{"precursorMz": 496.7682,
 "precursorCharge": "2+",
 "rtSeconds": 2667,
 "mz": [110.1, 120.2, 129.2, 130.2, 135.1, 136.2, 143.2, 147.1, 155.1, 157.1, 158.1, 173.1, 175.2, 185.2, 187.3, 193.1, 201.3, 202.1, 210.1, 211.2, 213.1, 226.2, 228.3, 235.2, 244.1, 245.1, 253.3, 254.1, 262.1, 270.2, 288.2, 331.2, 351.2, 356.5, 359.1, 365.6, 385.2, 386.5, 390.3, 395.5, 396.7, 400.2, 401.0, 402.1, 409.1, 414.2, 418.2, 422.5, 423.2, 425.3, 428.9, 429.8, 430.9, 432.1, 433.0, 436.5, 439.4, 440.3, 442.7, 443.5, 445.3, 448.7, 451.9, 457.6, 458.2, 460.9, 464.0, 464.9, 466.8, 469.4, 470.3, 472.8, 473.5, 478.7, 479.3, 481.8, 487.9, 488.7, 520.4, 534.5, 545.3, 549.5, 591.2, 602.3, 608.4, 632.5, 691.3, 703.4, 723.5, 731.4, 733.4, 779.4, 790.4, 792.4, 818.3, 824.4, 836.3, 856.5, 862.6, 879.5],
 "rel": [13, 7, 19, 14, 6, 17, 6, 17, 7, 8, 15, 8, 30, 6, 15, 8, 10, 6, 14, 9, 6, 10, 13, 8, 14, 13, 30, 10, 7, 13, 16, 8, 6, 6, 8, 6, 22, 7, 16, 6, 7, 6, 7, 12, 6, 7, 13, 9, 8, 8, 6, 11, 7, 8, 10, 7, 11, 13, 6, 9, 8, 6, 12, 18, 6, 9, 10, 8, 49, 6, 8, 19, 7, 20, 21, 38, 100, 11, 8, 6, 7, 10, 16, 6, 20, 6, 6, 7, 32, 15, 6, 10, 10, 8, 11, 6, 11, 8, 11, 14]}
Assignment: LRDW[+3.9949]GVSR - 0.90
Mods: oxidation to kynurenine on W4; Intensity explained: 28%; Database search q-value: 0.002; Residues the ladder does not order: G5-V6
Fragment assignments:
- precursor-H2O(2+), 487.9
- y(6), 723.5
- y(1), 175.2
- b(2)-NH3, 253.3
- b(3), 385.2
- y(5), 608.4
- b(6), 731.4
- y(1)-NH3, 158.1
- y(7), 879.5
- y(7)(2+), 440.3
- b(2), 270.2
- y(4), 418.2
- y(1)-H2O, 157.1
- a(6), 703.4
- y(2), 262.1
- y(4)-H2O, 400.2

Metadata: The sample under study is from Salmonella phage SPN3US. The sample: material: cells; medium: M9CA medium with glucose. Cleaved with trypsin. Instrument | Orbitrap Fusion Lumos. Fragment tolerance: 0.5 m/z.